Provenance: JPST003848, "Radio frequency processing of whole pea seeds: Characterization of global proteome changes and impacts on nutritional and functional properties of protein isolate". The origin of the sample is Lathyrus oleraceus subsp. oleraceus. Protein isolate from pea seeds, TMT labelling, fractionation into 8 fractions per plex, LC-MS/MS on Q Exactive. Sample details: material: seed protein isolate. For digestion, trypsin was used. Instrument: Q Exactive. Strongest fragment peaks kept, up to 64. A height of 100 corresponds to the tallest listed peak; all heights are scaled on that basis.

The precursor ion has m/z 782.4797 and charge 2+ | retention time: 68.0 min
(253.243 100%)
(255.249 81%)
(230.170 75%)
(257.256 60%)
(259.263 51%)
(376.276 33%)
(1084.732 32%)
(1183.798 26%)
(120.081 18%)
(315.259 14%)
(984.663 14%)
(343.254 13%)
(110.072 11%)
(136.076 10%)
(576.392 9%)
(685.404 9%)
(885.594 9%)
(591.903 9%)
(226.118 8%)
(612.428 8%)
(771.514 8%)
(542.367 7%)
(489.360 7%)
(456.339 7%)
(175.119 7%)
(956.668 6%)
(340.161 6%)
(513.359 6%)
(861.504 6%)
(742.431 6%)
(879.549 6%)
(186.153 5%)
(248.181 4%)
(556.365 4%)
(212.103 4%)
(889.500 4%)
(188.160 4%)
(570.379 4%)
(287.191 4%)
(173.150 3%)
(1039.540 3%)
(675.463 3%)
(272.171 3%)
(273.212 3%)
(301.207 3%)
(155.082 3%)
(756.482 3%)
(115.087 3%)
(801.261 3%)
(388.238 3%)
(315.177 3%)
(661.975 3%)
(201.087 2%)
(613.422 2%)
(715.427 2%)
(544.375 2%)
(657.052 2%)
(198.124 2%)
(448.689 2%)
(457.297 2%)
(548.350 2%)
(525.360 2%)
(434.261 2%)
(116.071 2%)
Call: [TMT6plex]-LLNDGFVSIK[TMT6plex]
ID confidence: very high
Modifications: a TMT 6/10/11-plex tag on the N-terminus and a TMT 6/10/11-plex tag on K10
Precursor mass error: +0.7 ppm
Matched intensity: 28%
Bond coverage: 9 of 9
Neutral mass: 1562.945 Da
Residues whose order the peaks leave open: none
Peak annotations:
ion	m/z
cleaved tag	230.170
y1+	376.276
immonium F	120.081
a1+	315.259
b1+	343.254
y3+	576.392
b4+	685.404
y2+	489.360
b2+	456.339
a6+	861.504
b5+	742.431
y6+	879.549
b6+	889.500
b3+	570.379
y4+	675.463